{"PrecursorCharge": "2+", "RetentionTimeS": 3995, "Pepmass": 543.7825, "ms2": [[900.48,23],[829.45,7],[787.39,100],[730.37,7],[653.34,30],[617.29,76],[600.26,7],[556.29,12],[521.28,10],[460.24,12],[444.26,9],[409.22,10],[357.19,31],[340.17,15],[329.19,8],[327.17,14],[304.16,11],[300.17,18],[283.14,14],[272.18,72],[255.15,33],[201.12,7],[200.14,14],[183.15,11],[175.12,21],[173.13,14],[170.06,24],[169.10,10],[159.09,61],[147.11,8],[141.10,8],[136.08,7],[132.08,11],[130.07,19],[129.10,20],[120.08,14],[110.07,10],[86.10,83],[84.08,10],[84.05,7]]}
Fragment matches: 787.39 y(7), 86.10 Imm-L/I, 617.29 y(5), 272.18 a(2), 159.09 Imm-W, 357.19 b(3), 900.48 y(8), 175.12 y(1), 300.17 b(2), 304.16 y(2), 84.05 Imm-E-H2O, 730.37 y(6), 600.26 y(5)-NH3
Top hit: WLGLPSEER
Estimated probability: 99%
Modified residues: none
Formula: C49H75N13O15
Precursor mass error: -0.1 ppm
Bond coverage: 6 of 8
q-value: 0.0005
Observed mass: 1085.550 Da
Residues the ladder does not order: P5-E7

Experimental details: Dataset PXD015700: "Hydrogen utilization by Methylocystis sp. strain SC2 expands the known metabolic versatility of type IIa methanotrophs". Organism of origin: Methylocystis hydrogenophila. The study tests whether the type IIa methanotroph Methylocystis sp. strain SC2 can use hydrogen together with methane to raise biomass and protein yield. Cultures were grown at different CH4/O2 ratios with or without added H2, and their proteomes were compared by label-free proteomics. Sample conditions: strain: SC2; material: cells. Protease used: trypsin. Which instrument? Q Exactive.